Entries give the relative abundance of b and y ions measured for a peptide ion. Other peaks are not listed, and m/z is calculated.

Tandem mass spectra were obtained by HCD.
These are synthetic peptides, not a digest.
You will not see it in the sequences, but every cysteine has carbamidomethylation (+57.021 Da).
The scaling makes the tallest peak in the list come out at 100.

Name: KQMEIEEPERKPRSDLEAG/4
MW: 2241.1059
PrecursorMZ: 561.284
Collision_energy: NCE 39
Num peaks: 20
147.076 100 y2
257.161 24 b2
388.201 14 b3
389.203 3 y4
517.244 29 b4
564.810 5 y10++
618.644 62 b15+++
618.978 55 y16+++
630.328 21 b5
656.339 16 b16+++
677.857 33 y12++
699.353 26 b17+++
742.379 10 y13++
759.371 12 b6
806.900 9 y14++
826.433 9 b13++
888.413 5 b7
927.963 5 y16++
985.466 22 b8
1048.526 3 b17++

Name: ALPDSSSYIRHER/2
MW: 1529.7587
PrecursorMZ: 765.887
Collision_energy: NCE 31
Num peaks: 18
175.119 34 y1
185.128 5 b2
304.162 3 y2
437.238 2 y6++
441.220 12 y3
480.754 2 y7++
524.270 3 y8++
567.786 100 y9++
597.322 2 y4
625.300 2 y10++
673.826 79 y11++
710.406 2 y5
730.368 7 y12++
1090.553 5 b10
1134.565 2 y9
1227.612 2 b11
1346.645 5 y11
1356.654 11 b12

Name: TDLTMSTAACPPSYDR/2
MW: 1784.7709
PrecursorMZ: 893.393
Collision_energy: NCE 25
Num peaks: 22
175.119 2 y1
217.082 2 b2
290.146 4 y2
330.166 5 b3
431.214 13 b4
453.209 1 y3
562.254 8 b5
637.294 7 y5
649.286 4 b6
734.347 100 y6
750.334 1 b7
785.355 11 y14++
821.371 7 b8
892.408 10 b9
894.377 45 y7
965.415 42 y8
1036.452 31 y9
1052.439 12 b10
1137.499 24 y10
1224.531 41 y11
1355.572 15 y12
1456.620 6 y13

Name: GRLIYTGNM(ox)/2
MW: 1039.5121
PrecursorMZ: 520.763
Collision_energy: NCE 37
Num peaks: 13
166.053 100 y1
214.130 29 b2
280.096 25 y2
327.214 28 b3
337.118 8 y3
352.708 4 b6++
438.165 8 y4
440.298 76 b4
601.229 1 y5
603.361 68 b5
704.409 24 b6
761.430 42 b7
875.473 53 b8

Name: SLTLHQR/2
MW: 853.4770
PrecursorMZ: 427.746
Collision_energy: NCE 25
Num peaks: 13
175.119 8 y1
201.123 31 b2
277.164 7 y4++
302.171 15 b3
303.178 16 y2
327.688 57 y5++
384.230 13 y6++
415.255 1 b4
440.236 45 y3
552.314 3 b5
553.320 33 y4
654.368 100 y5
680.373 2 b6

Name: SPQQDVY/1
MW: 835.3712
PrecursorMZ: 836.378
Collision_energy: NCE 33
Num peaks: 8
182.081 9 y1
185.092 27 b2
313.151 31 b3
441.209 37 b4
524.235 9 y4
556.236 100 b5
655.305 23 b6
749.346 11 y6

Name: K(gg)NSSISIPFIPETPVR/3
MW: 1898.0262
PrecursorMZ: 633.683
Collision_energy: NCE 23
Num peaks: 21
349.695 40 y6++
357.188 2 b2
366.188 1 b6++
371.240 2 y3
406.237 6 y7++
422.730 1 b7++
471.256 9 b8++
472.288 3 y4
528.298 57 y9++
544.790 9 b9++
584.840 2 y10++
601.330 11 y5
644.336 3 b5
698.383 100 y6
731.368 10 b6
811.467 7 y7
844.452 42 b7
958.536 4 y8
1055.588 17 y9
1088.573 17 b9
1201.658 9 b10

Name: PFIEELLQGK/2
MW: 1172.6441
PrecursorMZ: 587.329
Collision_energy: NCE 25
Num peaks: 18
147.113 3 y1
204.134 17 y2
245.128 75 b2
332.193 13 y3
358.213 22 b3
445.277 10 y4
465.269 1 y8++
487.255 12 b4
538.803 3 y9++
558.361 9 y5
616.298 8 b5
687.404 21 y6
729.382 12 b6
816.446 58 y7
842.466 7 b7
929.530 100 y8
970.524 9 b8
1076.599 34 y9

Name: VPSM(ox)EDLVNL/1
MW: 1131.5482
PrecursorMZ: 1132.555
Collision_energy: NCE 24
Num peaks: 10
431.196 3 b4
560.238 8 b5
675.265 13 b6
702.367 1 y6
788.349 51 b7
849.402 1 y7
887.418 100 b8
936.434 5 y8
1001.461 34 b9
1033.487 9 y9

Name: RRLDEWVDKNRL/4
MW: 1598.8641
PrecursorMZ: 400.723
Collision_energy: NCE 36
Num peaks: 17
132.102 2 y1
157.108 6 b2++
265.674 3 y4++
271.164 100 b4++
288.203 7 y2
323.188 3 y5++
335.685 83 b5++
402.246 42 y3
428.725 36 b6++
478.259 5 b7++
530.341 29 y4
535.773 10 b8++
541.320 7 b4
645.368 31 y5
670.363 3 b5
744.436 5 y6
856.442 3 b6